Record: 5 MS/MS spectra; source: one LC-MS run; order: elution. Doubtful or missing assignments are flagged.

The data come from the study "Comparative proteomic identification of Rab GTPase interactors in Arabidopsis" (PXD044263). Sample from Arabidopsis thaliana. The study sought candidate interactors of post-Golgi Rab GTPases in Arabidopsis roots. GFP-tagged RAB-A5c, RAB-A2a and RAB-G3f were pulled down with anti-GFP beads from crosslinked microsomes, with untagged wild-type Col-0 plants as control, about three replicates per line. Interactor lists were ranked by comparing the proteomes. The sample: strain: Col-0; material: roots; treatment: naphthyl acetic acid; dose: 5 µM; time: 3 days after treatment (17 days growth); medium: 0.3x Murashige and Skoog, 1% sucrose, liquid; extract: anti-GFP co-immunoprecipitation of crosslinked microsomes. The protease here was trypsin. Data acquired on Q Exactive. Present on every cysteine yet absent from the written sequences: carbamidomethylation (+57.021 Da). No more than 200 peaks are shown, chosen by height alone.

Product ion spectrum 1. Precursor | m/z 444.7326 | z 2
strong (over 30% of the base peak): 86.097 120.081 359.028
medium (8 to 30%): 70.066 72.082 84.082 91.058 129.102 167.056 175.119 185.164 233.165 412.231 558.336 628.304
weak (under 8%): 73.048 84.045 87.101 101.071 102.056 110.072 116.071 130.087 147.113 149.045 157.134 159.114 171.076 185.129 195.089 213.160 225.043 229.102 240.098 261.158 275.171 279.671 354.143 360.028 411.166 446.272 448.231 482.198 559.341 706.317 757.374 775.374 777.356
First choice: LFTDHGAK (75%) / other (25%)
Assigned peaks: Imm-L/I at 86.097 | Imm-F at 120.081 | y1-H2O at 129.102 | a2 at 233.165 | Imm-K-NH3 at 84.082 | y6 at 628.304 | y4 at 412.231 | y7 at 775.374 | Imm-H at 110.072 | y1 at 147.113 | y3 at 275.171 | y1-NH3 at 130.087 | int. TDH at 354.143 | int. HG at 195.089 | b2 at 261.158 | Imm-L/I iso1 at 87.101

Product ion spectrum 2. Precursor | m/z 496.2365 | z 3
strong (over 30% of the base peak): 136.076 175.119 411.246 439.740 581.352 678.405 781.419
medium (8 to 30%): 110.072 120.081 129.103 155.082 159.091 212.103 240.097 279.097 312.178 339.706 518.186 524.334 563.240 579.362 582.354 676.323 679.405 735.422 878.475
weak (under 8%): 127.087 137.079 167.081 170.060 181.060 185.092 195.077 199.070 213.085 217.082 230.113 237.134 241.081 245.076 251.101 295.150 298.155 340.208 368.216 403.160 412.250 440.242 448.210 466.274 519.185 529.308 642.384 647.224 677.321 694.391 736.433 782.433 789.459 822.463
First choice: no peptide assigned

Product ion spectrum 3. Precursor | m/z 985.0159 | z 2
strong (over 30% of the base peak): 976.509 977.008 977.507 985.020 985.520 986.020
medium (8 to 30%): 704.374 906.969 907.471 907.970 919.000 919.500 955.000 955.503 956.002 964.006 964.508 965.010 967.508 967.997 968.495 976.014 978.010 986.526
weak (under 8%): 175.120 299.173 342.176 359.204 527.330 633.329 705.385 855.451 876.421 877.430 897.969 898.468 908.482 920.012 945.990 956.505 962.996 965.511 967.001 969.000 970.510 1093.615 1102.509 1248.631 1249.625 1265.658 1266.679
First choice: no reliable match

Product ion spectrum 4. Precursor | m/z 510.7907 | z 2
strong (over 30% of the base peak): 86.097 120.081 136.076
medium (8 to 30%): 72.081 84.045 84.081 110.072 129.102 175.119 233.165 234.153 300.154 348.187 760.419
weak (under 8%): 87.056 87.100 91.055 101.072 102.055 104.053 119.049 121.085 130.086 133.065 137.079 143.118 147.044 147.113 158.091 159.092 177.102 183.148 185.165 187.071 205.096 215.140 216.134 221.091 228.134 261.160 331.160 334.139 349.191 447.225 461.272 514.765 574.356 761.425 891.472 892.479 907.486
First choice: LFGEIINSK (95%)
Assigned peaks: Imm-L/I at 86.097 | Imm-F at 120.081 | a2 at 233.165 | Imm-K-NH3 at 84.081 | y1-H2O at 129.102 | y3 at 348.187 | y7 at 760.419 | int. GEI at 300.154 | Imm-E-H2O at 84.045 | y1 at 147.113 | y4 at 461.272 | y1-NH3 at 130.086 | Imm-E at 102.055 | Imm-F iso1 at 121.085 | Imm-L/I iso1 at 87.100 | int. GE at 187.071 | int. FGE at 334.139 | y5 at 574.356 | y3-NH3 at 331.160 | b2 at 261.160 | y8 at 907.486 | y7 iso1 at 761.425 | int. FG at 205.096 | y3 iso1 at 349.191 | Imm-N at 87.056 | y2-H2O at 216.134 | b4 at 447.225 | int. FG-CO at 177.102 | int. IN at 228.134

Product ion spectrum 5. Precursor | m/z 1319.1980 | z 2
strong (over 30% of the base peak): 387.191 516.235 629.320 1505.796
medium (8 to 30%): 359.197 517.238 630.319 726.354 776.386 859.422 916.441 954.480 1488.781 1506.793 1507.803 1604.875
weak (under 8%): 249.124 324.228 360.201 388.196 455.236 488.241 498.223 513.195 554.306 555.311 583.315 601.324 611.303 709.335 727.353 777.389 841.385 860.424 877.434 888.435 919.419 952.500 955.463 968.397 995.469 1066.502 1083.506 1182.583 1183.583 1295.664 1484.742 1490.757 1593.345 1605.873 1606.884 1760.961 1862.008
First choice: unidentified